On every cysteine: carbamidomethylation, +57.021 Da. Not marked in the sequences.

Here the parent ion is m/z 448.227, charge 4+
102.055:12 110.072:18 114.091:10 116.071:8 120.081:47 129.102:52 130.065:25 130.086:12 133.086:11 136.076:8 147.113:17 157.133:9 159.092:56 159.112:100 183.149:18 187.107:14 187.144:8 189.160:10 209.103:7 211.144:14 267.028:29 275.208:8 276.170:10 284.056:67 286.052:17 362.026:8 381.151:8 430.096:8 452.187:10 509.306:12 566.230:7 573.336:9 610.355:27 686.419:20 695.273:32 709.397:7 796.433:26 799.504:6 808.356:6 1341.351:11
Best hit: SVDQHANEIWTSFKK
How sure: 0.90
PTMs: none | Share of listed intensity explained: 56% | Bond coverage: 6 of 14 | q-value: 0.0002 | Measured neutral mass: 1788.879 Da | Order not shown by the fragments: S1-V2, D3-I9, S12-F13
Peak labels: y1 +K = 147.113, y2 +K = 275.208, y4 +SF = 509.306, y5 +T = 610.355, y6 +W = 796.433, b2 +SV = 187.107, y1-H2O = 129.102, y1-NH3 = 130.086, a2 = 159.112, internal-HA = 209.103, internal-FK = 276.170, internal-DQH = 381.151, internal-DQHA = 452.187, E immonium = 102.055, H immonium = 110.072, F immonium = 120.081, W immonium = 159.092

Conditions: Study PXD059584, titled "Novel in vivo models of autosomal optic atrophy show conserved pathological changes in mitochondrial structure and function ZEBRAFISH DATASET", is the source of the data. The sample derives from Danio rerio. Sample conditions: material: larval heads. Digested with trypsin. The instrument was Q Exactive. Fragment m/z values are singly charged equivalents where a charge could be assigned, and as recorded otherwise.